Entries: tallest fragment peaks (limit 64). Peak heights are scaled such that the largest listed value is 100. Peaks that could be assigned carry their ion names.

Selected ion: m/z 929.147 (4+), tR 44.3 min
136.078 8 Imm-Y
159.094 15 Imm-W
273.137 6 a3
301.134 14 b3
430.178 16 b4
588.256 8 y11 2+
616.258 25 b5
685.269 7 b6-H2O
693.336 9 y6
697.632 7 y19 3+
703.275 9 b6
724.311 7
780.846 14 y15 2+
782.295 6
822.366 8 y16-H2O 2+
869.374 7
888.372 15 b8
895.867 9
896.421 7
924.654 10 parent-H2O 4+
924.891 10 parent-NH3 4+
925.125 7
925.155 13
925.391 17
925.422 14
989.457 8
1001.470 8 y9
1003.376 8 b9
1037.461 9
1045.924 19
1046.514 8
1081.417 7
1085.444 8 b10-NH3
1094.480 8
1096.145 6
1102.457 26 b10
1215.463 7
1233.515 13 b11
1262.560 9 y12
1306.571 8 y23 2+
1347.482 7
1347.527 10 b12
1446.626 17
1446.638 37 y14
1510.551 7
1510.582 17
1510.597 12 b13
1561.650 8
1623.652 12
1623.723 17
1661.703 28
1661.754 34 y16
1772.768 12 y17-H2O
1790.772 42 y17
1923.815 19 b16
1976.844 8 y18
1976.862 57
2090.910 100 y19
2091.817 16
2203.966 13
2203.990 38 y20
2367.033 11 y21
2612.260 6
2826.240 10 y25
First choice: GGWEWSNADVMNYINWETNPSSSSGNHC[Carbamidomethyl]GTLSR
Estimated probability: 99%
Molecular formula: C157H225N47O55S2; Monoisotopic mass: 3712.5696 Da; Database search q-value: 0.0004; Protein match: Regenerating islet-derived protein 3-gamma (Reg3g, O09049); Position in protein: 118-150; Protein's organism: Mus musculus; Observed mass: 3712.559 Da; Residues the ladder does not order: G1-W3, N7-A8, P20-S21, G25-H27, C28-R33

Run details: The sample originates from Mus musculus. Sample conditions: material: urine. Enzyme: trypsin. Source instrument: TripleTOF 5600.